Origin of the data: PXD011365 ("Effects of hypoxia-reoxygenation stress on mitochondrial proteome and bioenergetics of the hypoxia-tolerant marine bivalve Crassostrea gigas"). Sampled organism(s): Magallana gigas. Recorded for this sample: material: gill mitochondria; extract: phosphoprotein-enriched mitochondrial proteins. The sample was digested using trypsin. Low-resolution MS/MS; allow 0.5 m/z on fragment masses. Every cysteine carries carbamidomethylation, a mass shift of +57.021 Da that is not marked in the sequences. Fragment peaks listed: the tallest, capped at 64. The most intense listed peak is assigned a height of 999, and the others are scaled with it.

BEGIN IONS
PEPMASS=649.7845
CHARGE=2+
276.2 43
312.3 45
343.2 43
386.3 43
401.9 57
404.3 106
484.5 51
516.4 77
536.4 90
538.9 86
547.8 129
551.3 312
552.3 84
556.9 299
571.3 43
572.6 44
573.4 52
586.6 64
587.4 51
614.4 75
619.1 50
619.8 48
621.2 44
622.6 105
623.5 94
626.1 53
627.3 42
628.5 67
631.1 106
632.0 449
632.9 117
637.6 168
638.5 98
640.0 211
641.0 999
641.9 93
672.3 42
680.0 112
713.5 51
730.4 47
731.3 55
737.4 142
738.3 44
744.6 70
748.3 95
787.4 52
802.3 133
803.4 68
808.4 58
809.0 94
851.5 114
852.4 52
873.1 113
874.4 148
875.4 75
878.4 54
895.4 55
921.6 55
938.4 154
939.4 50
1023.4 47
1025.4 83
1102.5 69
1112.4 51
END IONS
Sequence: ADSSSNWFQEK
Probability: 99%
Alternative assignments: none
Error: -2.3 ppm; Intensity explained: 46%; Cleavages seen: 9 of 10; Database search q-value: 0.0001; Measured neutral mass: 1297.554 Da
Explained peaks: y2 (276.2), b4-H2O (343.2), y3 (404.3), y9-H2O++ (547.8), y4 (551.3), y4 iso1 (552.3), y9++ (556.9), y10++ (614.4), p-H2O++ (641.0), b7-H2O (730.4), b7-NH3 (731.3), y5 (737.4), y5 iso1 (738.3), b7 (748.3), y6 (851.5), y6 iso1 (852.4), b8-NH3 (878.4), b8 (895.4), y7 (938.4), y7 iso1 (939.4), b9 (1023.4), y8 (1025.4)